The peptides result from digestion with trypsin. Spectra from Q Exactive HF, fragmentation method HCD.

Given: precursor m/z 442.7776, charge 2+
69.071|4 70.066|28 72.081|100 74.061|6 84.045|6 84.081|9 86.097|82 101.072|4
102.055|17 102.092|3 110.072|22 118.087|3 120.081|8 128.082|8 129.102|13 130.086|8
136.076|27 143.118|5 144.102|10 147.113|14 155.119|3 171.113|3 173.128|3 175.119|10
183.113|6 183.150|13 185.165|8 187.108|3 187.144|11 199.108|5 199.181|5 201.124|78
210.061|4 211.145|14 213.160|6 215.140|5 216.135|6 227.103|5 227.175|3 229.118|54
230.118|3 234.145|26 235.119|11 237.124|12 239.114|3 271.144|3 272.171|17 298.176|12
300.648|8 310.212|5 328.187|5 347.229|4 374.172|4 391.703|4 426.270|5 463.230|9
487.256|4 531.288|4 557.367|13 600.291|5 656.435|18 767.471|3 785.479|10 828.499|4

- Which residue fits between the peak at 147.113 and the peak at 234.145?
  The step is 87.032; serine (S) has residue mass 87.032 and matches it.

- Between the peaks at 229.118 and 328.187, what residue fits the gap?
  The residue mass of valine (V) is 99.068, which matches the gap of 99.069.

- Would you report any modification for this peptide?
  The answer is no.

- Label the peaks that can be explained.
  147.113 y1 +K, 234.145 y2 +S, 347.229 y3 +L, 557.367 y5 +LP, 656.435 y6 +V, 785.479 y7 +E, 229.118 b2 +VE, 328.187 b3 +V, 129.102 y1-H2O, 130.086 y1-NH3, 216.135 y2-H2O, 426.270 y4-H2O, 767.471 y7-H2O, 201.124 a2, 183.150 int LP-CO, 185.165 int VL-CO, 211.145 int LP, 213.160 int VL, 298.176 int PLS, 310.212 int VLP, 70.066 Imm-P, 72.081 Imm-V, 84.045 Imm-E-H2O, 84.081 Imm-K-NH3, 86.097 Imm-L/I, 102.055 Imm-E

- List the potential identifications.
    VEVLPLSK (prob. 98%)

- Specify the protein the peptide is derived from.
  Transmembrane protein 70 homolog, mitochondrial (CELE_F32D8.5, Q9U3H0, Caenorhabditis elegans), residues 35 to 42.

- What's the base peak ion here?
  Peak m/z 72.081 -> Imm-V: the immonium ion of valine.